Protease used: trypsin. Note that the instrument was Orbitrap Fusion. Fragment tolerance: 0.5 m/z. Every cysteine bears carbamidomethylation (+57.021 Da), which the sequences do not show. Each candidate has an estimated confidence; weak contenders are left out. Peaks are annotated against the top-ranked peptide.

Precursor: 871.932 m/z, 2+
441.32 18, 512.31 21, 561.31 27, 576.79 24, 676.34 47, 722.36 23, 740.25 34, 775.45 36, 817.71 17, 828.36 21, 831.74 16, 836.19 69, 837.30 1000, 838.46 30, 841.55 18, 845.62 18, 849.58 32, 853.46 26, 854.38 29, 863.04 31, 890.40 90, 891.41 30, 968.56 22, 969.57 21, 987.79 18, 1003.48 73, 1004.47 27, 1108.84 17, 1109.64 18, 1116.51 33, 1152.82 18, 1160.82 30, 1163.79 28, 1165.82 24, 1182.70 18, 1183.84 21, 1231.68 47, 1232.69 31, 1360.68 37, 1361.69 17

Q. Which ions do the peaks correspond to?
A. 561.31 is y4 | 676.34 is y5 +D | 775.45 is y6 +V | 890.40 is y7 +D | 1003.48 is y8 +L | 1116.51 is y9 +I | 1231.68 is y10 +D | 1360.68 is y11 +E | 512.31 is b5 | 853.46 is b8 +DIL | 968.56 is b9 +D | 1182.70 is b11 +VD | 722.36 is b7-H2O | 863.04 is parent-H2O++ | 891.41 is y7 13C | 1004.47 is y8 13C | 1232.69 is y10 13C | 1361.69 is y11 13C

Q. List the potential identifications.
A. APTLEDILDVDEWAR - 99%

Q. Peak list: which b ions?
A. b5, b8, b9 and b11.

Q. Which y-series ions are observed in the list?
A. y4, y5, y6, y7, y8, y9, y10 and y11.

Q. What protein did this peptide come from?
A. 1-deoxy-D-xylulose 5-phosphate reductoisomerase (dxr, A0AAC9W466), residues 362 to 376.